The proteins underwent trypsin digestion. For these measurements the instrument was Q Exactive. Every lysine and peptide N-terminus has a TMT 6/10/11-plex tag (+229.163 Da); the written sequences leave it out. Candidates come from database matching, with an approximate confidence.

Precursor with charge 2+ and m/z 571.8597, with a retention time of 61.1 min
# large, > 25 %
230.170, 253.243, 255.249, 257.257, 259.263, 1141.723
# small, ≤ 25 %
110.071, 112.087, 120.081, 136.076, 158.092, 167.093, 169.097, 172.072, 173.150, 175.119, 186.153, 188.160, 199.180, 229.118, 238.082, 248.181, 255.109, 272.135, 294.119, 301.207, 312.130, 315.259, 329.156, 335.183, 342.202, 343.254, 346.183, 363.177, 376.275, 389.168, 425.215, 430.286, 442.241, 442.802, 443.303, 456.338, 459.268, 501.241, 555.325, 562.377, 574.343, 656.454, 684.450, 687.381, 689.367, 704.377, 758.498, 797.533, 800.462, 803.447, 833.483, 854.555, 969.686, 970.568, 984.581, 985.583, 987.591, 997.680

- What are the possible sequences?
  IIDLIGNR (confidence 99%)

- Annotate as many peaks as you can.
    230.170 cleaved tag
  175.119 y1
  343.254 b1
  684.450 b4
  315.259 a1
  800.462 y7
  158.092 y1-NH3
  329.156 y3-NH3
  456.338 b2
  272.135 y2-NH3
  112.087 imm(R-NH3)
  687.381 y6
  346.183 y3
  797.533 b5
  442.241 y4-NH3
  854.555 b6
  555.325 y5-NH3
  656.454 a4
  459.268 y4

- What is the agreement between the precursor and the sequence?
  The m/z calculates to 571.8584, so the error is +2.3 ppm.

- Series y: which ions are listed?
  y1, y3, y4, y6 and y7.

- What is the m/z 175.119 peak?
  The ion at m/z 175.119 is y1, corresponding to the last residue (R), charge 1+.